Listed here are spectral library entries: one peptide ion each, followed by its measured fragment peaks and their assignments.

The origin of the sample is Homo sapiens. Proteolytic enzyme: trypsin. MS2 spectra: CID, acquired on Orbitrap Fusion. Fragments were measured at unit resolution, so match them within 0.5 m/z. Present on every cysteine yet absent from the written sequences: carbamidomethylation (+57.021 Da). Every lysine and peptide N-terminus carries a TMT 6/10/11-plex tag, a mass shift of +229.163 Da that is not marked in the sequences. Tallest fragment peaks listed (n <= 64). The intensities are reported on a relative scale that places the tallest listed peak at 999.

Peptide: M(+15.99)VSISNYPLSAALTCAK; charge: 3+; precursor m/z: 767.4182
m/z:376.23; height:523; id:y1
m/z:377.29; height:114; id:y1 13C
m/z:447.33; height:527; id:y2
m/z:448.30; height:106; id:y2 13C
m/z:473.37; height:88
m/z:504.30; height:81
m/z:505.30; height:163
m/z:545.90; height:74
m/z:548.21; height:100
m/z:569.29; height:172; id:b8++
m/z:588.73; height:118
m/z:597.97; height:126
m/z:607.30; height:457; id:y3
m/z:608.33; height:74; id:y3 13C
m/z:621.78; height:74; id:y10-H2O++
m/z:626.00; height:148; id:b9++
m/z:631.08; height:67; id:y10++
m/z:669.41; height:92; id:b10++
m/z:676.28; height:84; id:b4
m/z:690.28; height:94; id:y4-H2O
m/z:695.93; height:493; id:b11-H2O++
m/z:705.05; height:175; id:b11++
m/z:708.38; height:615; id:y4
m/z:709.53; height:82; id:y4 13C
m/z:711.43; height:69
m/z:715.46; height:103
m/z:731.75; height:393
m/z:735.72; height:410
m/z:737.26; height:69
m/z:740.44; height:999; id:b12++
m/z:746.20; height:322
m/z:749.22; height:201
m/z:750.18; height:92
m/z:752.47; height:111
m/z:755.87; height:306
m/z:780.89; height:74
m/z:783.98; height:112
m/z:784.85; height:73
m/z:786.71; height:78
m/z:793.41; height:66
m/z:797.07; height:814; id:b13++
m/z:803.50; height:84
m/z:813.22; height:67; id:y13++
m/z:821.36; height:167; id:y5
m/z:833.94; height:113
m/z:838.44; height:421; id:b14-H2O++
m/z:847.62; height:935; id:b14++
m/z:873.09; height:287
m/z:874.52; height:92; id:y6-H2O
m/z:885.59; height:161
m/z:891.89; height:320
m/z:908.43; height:80
m/z:917.34; height:330
m/z:918.49; height:358; id:b15-H2O++
m/z:919.72; height:68
m/z:927.51; height:117; id:b15++
m/z:962.52; height:143; id:y16++
m/z:963.46; height:147; id:y7
m/z:971.04; height:172
m/z:972.82; height:79
m/z:1040.19; height:251
m/z:1041.32; height:97
m/z:1114.67; height:66
m/z:1251.39; height:70
Confidence: very high, 99%

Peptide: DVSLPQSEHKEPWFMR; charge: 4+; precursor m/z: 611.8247
m/z:226.08; height:69
m/z:376.29; height:165
m/z:454.16; height:202; id:y8+++
m/z:489.42; height:65
m/z:490.53; height:94
m/z:504.69; height:66
m/z:513.37; height:147; id:b3-H2O
m/z:520.02; height:73
m/z:522.99; height:72
m/z:525.97; height:135
m/z:527.40; height:215
m/z:531.32; height:279; id:b3
m/z:533.18; height:76
m/z:559.30; height:68
m/z:560.97; height:187
m/z:562.80; height:124
m/z:564.24; height:93
m/z:567.45; height:221
m/z:570.53; height:688; id:b11+++
m/z:576.67; height:314
m/z:579.77; height:262
m/z:582.05; height:65
m/z:589.52; height:373
m/z:590.64; height:187
m/z:593.24; height:65
m/z:594.03; height:179
m/z:595.23; height:231
m/z:596.20; height:68
m/z:596.82; height:110
m/z:597.66; height:169
m/z:598.84; height:90
m/z:599.77; height:251
m/z:601.05; height:999; id:y12+++
m/z:602.82; height:535; id:b12+++ or b9-H2O++
m/z:605.66; height:131
m/z:616.42; height:80; id:a4
m/z:626.27; height:135
m/z:628.51; height:100
m/z:638.85; height:64; id:y13+++
m/z:643.55; height:113
m/z:644.36; height:620; id:b4
m/z:645.31; height:199; id:b4 13C
m/z:652.57; height:77
m/z:680.62; height:449; id:y8++
m/z:690.12; height:78
m/z:707.70; height:96
m/z:713.62; height:123
m/z:736.38; height:346; id:y5
m/z:737.46; height:73; id:y5 13C
m/z:744.92; height:171; id:y9++
m/z:757.34; height:123
m/z:758.41; height:122
m/z:763.35; height:85
m/z:764.61; height:62
m/z:788.15; height:393; id:y10++
m/z:788.89; height:274
m/z:843.34; height:93
m/z:844.40; height:91
m/z:852.06; height:67
m/z:852.75; height:140; id:y11++
m/z:865.22; height:90
m/z:869.34; height:74; id:b6
m/z:900.66; height:198
m/z:901.40; height:305; id:y12++
Confidence: very high, 98%